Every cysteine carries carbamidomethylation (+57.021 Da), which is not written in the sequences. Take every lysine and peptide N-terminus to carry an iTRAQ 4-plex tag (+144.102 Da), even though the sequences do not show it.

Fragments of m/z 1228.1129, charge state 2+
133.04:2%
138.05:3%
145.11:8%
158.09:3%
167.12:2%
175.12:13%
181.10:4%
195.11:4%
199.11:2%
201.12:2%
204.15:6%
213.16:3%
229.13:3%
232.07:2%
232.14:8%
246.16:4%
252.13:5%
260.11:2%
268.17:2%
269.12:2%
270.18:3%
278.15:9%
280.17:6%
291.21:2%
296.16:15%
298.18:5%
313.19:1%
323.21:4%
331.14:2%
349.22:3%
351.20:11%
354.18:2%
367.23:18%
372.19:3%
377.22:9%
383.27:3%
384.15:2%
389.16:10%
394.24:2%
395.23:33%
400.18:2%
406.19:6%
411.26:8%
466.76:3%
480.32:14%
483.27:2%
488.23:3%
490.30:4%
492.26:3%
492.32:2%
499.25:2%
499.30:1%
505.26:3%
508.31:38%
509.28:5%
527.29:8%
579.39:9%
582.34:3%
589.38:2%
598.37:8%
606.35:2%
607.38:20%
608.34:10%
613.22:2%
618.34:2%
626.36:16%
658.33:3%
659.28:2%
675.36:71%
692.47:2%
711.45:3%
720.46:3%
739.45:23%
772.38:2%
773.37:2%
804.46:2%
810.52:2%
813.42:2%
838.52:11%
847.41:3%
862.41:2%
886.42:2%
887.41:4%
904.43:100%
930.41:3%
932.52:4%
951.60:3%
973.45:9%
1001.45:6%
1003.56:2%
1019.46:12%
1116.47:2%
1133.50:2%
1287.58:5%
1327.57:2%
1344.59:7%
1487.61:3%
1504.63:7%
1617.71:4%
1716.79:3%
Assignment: SPPTVLVICGPGNN(+0.98)GGDGLVCAR (prob. 99%)
Calculated mass: 2454.2117 Da
Error: -0.2 ppm
Matched intensity: 78%
Bonds covered: 18 of 22
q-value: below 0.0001
Taxon: Mus musculus
Order taken from the database: P2-T4, P11-G12, G16-D17
Annotated peaks:
- C(cam) immonium, 133.04
- whole tag, 145.11
- y1-NH3, 158.09
- int. PP-CO, 167.12
- y1, 175.12
- int. PT-H2O, 181.10
- int. PP, 195.11
- int. PT, 199.11
- int. TV, 201.12
- a1, 204.15
- int. VL, 213.16
- y2-NH3, 229.13
- int. CA, 232.07
- b1, 232.14
- y2, 246.16
- int. VC, 260.11
- int. PGN, 269.12
- int. GLV, 270.18
- int. PPT-H2O, 278.15
- int. PTV-H2O, 280.17
- int. PPT, 296.16
- int. PTV, 298.18
- int. ICG, 331.14
- int. PGNN(+0.98), 384.15
- y3-NH3, 389.16
- int. PPTV, 395.23
- y3, 406.19
- int. PTVL, 411.26
- y4-NH3, 488.23
- a4, 499.30
- y4, 505.26
- int. PPTVL, 508.31
- b4-H2O, 509.28
- b4, 527.29
- a5, 598.37
- int. PPTVLV, 607.38
- y5, 618.34
- b5, 626.36
- y6-NH3, 658.33
- y6, 675.36
- a6, 711.45
- b6, 739.45
- y7-H2O, 772.38
- y7-NH3, 773.37
- a7, 810.52
- b7, 838.52
- y8, 847.41
- y9-H2O, 886.42
- y9-NH3, 887.41
- y9, 904.43
- b8, 951.60
- y10-H2O, 1001.45
- y10, 1019.46
- y11-NH3, 1116.47
- y11, 1133.50
- y13, 1287.58
- y14-NH3, 1327.57
- y14, 1344.59
- y15-NH3, 1487.61
- y15, 1504.63
- y16, 1617.71
- y17, 1716.79

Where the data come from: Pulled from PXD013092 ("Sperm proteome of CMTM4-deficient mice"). The sample originates from Mus musculus. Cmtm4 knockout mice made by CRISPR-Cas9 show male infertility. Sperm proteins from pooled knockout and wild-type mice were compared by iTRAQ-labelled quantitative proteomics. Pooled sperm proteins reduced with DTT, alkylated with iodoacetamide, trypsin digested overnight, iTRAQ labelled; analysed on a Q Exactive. Experimental condition: material: sperm; itraq mix: Cmtm4 knockout and wild type. The digesting enzyme was trypsin. The mass spectrometer was Q Exactive.